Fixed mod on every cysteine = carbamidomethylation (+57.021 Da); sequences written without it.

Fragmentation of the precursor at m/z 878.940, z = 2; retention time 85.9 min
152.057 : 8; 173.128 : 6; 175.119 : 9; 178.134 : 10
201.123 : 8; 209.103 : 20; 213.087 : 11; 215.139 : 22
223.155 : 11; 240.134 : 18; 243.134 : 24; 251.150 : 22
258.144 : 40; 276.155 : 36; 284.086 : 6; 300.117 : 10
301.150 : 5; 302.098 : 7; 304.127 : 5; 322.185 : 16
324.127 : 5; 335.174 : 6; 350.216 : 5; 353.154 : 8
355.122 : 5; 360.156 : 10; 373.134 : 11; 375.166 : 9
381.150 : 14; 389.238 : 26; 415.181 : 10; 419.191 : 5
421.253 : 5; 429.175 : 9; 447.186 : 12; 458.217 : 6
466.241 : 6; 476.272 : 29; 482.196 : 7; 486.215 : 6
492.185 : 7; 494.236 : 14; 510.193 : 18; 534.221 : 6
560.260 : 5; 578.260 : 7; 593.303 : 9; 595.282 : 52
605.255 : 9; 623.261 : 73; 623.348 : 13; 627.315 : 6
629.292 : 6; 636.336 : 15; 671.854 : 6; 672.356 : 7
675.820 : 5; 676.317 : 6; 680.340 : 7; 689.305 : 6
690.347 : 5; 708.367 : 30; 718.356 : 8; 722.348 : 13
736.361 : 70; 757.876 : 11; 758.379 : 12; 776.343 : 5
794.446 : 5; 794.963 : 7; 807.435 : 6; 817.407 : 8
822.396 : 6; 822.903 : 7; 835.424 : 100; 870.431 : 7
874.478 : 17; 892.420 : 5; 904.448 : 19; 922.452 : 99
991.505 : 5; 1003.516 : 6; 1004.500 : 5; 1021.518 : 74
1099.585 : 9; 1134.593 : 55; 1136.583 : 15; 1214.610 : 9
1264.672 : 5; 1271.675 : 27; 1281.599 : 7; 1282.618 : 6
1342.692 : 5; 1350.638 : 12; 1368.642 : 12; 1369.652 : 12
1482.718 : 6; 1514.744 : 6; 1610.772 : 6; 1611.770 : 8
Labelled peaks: 173.128: internal SL-CO, 201.123: internal SL, 209.103: internal AH, 213.087: internal PD, 215.139: a2, 223.155: internal HL-CO, 243.134: b2, 251.150: internal HL, 258.144: y2-H2O, 276.155: y2, 284.086: internal EGD-H2O, 300.117: internal SPD, 302.098: internal EGD, 322.185: internal AHL, 324.127: internal DAH, 350.216: internal HLV, 360.156: internal PDF, 373.134: internal EGDA, 381.150: internal GDAH, 389.238: y3, 415.181: b4, 421.253: internal AHLV, 447.186: internal SPDF, 476.272: y4, 486.215: b5, 623.348: y5, 636.336: y11^2, 671.854: y12^2, 672.356: y12^2 M+1, 675.820: b13-H2O^2, 676.317: b13-H2O^2 M+1, 708.367: a7, 718.356: b7-H2O, 736.361: b7, 757.876: y14^2, 758.379: y14^2 M+1, 807.435: a8, 817.407: b8-H2O, 822.396: y15^2, 822.903: y15^2 M+1, 835.424: b8, 870.431: precursor-NH3^2, 904.448: b9-H2O, 922.452: b9, 1003.516: y9-H2O, 1004.500: y9-NH3, 1021.518: y9, 1134.593: y10, 1271.675: y11, 1281.599: b12, 1342.692: y12, 1350.638: b13-H2O, 1368.642: b13, 1369.652: b13 M+1, 1514.744: y14, 1610.772: b15, 1611.770: b15 M+1
Interpretation: IEGDAHLVSPDFSLEK
Confidence in the match: 99%
Modifications: none
Chemical formula: C78H121N19O27
Theoretical neutral mass: 1755.8679 Da
Explained intensity: 70%
Protein's organism: Ruegeria pomeroyi
Observed mass: 1755.865 Da
Residues the ladder does not order: G3-D4, P10-D11

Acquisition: Organisms in this study: Alteromonas macleodii and Ruegeria pomeroyi DSS-3. Sample details: strain: DSS-3; material: cells; medium: glucose + acetate. The sample was digested using trypsin. Measurements were performed with Orbitrap Fusion as the instrument.